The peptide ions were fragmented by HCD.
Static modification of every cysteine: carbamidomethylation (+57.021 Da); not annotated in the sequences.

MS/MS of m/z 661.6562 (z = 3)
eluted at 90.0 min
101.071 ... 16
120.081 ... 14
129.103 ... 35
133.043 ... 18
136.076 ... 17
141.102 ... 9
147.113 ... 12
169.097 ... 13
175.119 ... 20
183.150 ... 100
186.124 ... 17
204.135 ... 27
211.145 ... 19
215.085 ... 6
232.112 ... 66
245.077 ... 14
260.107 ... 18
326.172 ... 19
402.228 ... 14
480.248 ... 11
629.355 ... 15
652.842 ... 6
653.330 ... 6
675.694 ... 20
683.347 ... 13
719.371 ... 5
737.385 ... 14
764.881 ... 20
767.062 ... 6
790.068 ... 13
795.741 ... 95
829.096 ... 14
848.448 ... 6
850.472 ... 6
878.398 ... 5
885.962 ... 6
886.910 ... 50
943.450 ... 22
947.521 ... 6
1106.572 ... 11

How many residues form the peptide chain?
Its length is 16 residues.

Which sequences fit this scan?
PIDEYCVQQLKEFEGK
Estimated probability: 0.99

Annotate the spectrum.
- Imm-Q, 101.071
- Imm-F, 120.081
- y1-H2O, 129.103
- Imm-C(cam), 133.043
- Imm-Y, 136.076
- y1, 147.113
- a2, 183.150
- y2-H2O, 186.124
- y2, 204.135
- b2, 211.145
- y4-NH3++, 232.112
- internal DE, 245.077
- internal CV, 260.107
- b3, 326.172
- y4, 480.248
- y11++, 683.347
- y6-H2O, 719.371
- y6, 737.385
- y12++, 764.881
- y7, 850.472
- y14-NH3++, 878.398
- y14++, 886.910
- y15++, 943.450